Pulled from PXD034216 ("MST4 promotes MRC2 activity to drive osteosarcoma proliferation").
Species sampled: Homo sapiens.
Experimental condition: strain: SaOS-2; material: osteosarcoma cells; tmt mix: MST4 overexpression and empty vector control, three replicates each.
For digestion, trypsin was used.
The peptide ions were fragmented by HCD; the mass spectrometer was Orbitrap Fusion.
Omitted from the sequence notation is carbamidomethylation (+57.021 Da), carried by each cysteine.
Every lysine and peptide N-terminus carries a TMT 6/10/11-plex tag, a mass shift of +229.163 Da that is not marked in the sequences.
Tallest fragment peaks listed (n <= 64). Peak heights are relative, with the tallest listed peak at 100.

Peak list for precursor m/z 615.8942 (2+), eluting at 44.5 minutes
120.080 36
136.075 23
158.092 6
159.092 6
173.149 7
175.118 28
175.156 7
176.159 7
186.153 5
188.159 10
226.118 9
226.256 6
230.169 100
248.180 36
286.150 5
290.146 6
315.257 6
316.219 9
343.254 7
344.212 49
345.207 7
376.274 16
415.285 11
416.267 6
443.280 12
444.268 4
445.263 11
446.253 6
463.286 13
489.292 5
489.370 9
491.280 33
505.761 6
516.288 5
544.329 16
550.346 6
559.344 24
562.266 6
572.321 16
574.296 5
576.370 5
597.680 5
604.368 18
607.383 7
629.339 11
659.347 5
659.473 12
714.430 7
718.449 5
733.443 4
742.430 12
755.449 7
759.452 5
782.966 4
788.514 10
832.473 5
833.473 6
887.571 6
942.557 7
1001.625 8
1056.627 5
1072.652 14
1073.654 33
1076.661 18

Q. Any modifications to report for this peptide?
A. No modification to report.

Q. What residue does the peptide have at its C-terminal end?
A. L/I, leucine or isoleucine.

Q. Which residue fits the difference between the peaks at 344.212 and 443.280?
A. Spacing 99.068 -> valine (V), residue mass 99.068.

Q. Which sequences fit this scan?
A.
- NVEGLKL [very high, 98%]

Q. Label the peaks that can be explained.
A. 230.169 is whole tag; 316.219 is a1; 344.212 is b1; 415.285 is a2; 443.280 is b2; 544.329 is a3; 550.346 is b6 2+; 572.321 is b3; 607.383 is prec-NH3 2+; 629.339 is b4; 659.473 is y4; 714.430 is a5; 742.430 is b5; 788.514 is y5; 887.571 is y6